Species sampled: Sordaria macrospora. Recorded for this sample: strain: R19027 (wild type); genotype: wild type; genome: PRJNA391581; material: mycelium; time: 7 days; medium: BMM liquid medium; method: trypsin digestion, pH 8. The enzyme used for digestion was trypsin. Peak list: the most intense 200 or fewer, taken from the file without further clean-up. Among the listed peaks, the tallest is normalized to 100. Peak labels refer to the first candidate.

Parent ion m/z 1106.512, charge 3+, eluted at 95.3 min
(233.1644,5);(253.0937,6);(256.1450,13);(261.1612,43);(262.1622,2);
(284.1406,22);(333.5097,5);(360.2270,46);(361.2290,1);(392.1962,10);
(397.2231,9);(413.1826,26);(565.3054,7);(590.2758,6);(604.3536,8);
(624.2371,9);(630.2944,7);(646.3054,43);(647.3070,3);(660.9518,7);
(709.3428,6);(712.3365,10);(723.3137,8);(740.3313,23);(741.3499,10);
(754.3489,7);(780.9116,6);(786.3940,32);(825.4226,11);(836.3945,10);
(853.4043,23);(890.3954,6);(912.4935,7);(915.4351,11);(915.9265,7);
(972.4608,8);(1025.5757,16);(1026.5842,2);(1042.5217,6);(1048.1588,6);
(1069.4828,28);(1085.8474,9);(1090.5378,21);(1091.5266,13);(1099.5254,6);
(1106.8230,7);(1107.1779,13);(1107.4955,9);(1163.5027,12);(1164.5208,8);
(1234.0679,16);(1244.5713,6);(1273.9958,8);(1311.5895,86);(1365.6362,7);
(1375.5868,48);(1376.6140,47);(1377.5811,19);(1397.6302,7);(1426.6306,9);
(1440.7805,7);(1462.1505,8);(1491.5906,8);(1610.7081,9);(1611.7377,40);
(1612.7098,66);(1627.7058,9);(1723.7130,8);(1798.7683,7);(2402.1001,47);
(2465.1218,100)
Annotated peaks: 590.28 -> y5 | 786.39 -> y7 +PV | 915.44 -> y8 +E | 1163.50 -> y10 +TM(+15.99) | 1375.59 -> y12 +PD | 1627.71 -> y14 +HD | 2465.12 -> y21 | 397.22 -> b3 +IPW | 754.35 -> b6 +ENN | 853.40 -> b7 +V | 1099.53 -> y10-CH4SO | 1311.59 -> y12-CH4SO | 1426.63 -> y13-CH4SO | 836.39 -> b7-NH3 | 1069.48 -> b18-NH3(2+) | 825.42 -> a7 | 360.23 -> int. FLV | 392.20 -> int. PFF | 413.18 -> int. PWE | 740.33 -> int. PWENNV | 361.23 -> int. FLV isotope
Top candidate: IPWENNVPFFLVSFHDPDTM(+15.99)EPVSAC(+57.02)PR (strong, 90%)
Formula: C151H217N37O44S2
Intensity explained: 44%
Bonds covered: 9 of 27
From protein: Glutamine synthetase (SMACR_05987, A0A8S8ZW67)